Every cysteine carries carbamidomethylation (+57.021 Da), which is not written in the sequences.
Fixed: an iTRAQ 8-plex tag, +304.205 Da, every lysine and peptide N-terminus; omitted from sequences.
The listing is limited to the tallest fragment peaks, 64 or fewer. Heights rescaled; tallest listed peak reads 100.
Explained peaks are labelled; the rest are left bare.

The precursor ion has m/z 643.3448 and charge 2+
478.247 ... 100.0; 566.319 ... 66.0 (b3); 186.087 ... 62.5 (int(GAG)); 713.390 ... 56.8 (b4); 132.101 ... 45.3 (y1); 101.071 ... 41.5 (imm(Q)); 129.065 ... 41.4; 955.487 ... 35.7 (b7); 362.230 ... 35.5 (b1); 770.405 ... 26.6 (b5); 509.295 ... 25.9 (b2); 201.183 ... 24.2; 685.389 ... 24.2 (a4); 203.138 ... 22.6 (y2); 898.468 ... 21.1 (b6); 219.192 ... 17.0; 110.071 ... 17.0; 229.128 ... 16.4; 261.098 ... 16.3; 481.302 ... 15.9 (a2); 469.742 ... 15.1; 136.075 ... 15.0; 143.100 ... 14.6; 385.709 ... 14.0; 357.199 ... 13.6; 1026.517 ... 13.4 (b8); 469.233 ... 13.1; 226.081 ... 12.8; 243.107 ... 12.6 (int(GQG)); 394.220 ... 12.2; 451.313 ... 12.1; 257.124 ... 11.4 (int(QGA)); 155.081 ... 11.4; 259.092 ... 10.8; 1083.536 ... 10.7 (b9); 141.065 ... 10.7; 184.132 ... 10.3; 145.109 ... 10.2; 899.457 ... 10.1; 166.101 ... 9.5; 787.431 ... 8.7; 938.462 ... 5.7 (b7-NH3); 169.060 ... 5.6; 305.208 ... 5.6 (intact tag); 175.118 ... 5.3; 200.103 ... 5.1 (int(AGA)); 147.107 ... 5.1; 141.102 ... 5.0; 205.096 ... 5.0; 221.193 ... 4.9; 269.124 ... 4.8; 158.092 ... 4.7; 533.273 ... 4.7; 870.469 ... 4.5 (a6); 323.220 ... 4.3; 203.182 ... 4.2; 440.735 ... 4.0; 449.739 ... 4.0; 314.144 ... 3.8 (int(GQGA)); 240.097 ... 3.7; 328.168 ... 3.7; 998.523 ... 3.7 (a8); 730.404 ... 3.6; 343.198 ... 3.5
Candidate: GFGFGQGAGAL, probability 99%
Modified residues: only the fixed ones | Chemical formula: C52[13C]7H88N15[15N]O16 | Theoretical neutral mass: 1284.6769 Da | Bonds covered: 10 of 10 | Order not shown by the fragments: none

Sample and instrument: The protease here was trypsin. For these measurements the instrument was Q Exactive.